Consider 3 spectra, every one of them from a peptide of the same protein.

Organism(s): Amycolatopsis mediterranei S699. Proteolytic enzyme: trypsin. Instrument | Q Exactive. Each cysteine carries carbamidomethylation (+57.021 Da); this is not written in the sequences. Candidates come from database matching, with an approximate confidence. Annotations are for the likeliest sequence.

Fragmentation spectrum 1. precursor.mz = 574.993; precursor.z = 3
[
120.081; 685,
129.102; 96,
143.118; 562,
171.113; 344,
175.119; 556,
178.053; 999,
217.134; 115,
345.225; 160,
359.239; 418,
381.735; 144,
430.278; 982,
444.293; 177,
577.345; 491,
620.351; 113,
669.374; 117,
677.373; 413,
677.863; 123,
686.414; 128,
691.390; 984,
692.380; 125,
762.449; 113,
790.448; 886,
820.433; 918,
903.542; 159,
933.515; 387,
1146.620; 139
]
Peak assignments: y1+ +R at 175.119; y3+ +AL at 359.239; y4+ +A at 430.278; y5+ +F at 577.345; y6+ +N at 691.390; y7+ +E at 820.433; y8+ +I at 933.515; y12++ at 677.863; b2+ +VA at 171.113; b6+ at 620.351; b7+ +G at 677.373; b8+ +I at 790.448; b9+ +I at 903.542; b11+ +EN at 1146.620; a2+ at 143.118; imm. F at 120.081
Potential peptides:
  VAVVHNGIIENFAALR: very strong, 99%

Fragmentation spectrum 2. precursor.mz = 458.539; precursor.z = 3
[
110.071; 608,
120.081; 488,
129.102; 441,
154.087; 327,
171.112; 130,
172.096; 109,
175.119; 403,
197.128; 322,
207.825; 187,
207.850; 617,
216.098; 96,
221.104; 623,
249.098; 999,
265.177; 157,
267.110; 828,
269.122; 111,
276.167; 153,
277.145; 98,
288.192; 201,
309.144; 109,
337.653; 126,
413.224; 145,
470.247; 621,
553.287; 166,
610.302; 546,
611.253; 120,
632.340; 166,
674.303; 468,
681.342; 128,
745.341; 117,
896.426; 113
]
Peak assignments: y1+ +R at 175.119; y2+ +T at 276.167; y3+ +H at 413.224; y4+ +G at 470.247; y5++ +M[Oxidation] at 309.144; y6+ +G at 674.303; y6++ at 337.653; y7+ +A at 745.341; b2+ +EH at 267.110; y5-CH4SO+ at 553.287; y5-CH4SO++ at 277.145; y6-CH4SO+ at 610.302; y7-CH4SO+ at 681.342; b2-H2O+ at 249.098; b6-H2O+ at 611.253; internal GGT at 216.098; imm. H at 110.071; imm. F at 120.081
Potential peptides:
  EHFGGTAGM[Oxidation]GHTR: very strong, 99%

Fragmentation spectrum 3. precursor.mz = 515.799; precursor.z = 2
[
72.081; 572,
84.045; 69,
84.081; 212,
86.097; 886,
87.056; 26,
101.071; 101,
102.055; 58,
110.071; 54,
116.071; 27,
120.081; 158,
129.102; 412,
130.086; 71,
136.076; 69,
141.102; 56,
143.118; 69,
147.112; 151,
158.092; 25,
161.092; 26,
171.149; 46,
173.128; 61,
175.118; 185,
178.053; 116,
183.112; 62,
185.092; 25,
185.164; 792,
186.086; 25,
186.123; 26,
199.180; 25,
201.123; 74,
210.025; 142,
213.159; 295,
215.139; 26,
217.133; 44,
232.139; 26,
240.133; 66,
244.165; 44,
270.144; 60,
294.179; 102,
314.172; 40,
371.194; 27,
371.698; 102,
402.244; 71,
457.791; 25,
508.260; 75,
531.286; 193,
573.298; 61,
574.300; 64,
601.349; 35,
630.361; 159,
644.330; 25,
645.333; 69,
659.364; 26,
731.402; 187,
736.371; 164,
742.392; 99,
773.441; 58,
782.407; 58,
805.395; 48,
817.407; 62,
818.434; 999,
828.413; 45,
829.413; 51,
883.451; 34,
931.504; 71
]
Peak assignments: y1+ +R at 175.118; y3+ +QV at 402.244; y4+ +E at 531.286; y5+ +V at 630.361; y6+ +T at 731.402; y7+ +S at 818.434; b2+ +VL at 213.159; y1-NH3+ at 158.092; a2+ at 185.164; internal LS-CO at 173.128; internal LS-H2O at 183.112; internal LS at 201.123; imm. V at 72.081; imm. E-H2O at 84.045; imm. L/I at 86.097; imm. Q at 101.071; imm. E at 102.055
Potential peptides:
  VLSTVEQVR: very strong, 99%

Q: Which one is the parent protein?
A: Glutamine--fructose-6-phosphate aminotransferase [isomerizing] (glmS, A0A9R0NRC8).

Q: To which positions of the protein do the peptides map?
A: EHFGGTAGMGHTR (65-77), VAVVHNGIIENFAALR (99-114), VLSTVEQVR (455-463).

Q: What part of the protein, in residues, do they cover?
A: Coverage = 38/620 residues = 6%.